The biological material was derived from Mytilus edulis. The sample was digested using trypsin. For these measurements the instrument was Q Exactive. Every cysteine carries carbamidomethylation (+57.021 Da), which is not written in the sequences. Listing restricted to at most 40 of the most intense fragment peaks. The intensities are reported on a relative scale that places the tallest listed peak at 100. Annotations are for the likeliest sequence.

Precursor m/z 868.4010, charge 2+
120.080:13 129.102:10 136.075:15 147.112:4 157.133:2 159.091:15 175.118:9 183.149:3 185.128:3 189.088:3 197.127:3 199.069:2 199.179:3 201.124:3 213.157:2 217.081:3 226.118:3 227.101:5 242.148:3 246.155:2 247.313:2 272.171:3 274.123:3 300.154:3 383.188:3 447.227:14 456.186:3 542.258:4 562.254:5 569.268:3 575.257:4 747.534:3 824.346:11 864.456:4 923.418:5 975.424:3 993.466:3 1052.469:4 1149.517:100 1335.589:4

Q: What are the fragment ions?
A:
mz,ion
175.118,y1
246.155,y2
447.227,y4
562.254,y5
824.346,y7
923.418,y8
1052.469,y9
1149.517,y10
575.257,y10^2
1335.589,y11
185.128,b2
300.154,b3
383.188,b4-H2O
569.268,b5-H2O
157.133,a2
189.088,int DT-CO
199.069,int DT-H2O
217.081,int DT
227.101,int PE
120.080,imm F
159.091,imm W

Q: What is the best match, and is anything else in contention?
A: IADTWPEVFDDSNAR
Conf.: very strong
Lower-ranked matches: n/a

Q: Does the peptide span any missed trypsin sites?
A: It has none.

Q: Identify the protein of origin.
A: L-threonine 3-dehydrogenase, mitochondrial (MEDL_24897, A0A8S3S1N7), residues 395 to 409; the same sequence is also encoded elsewhere (other genes: 1).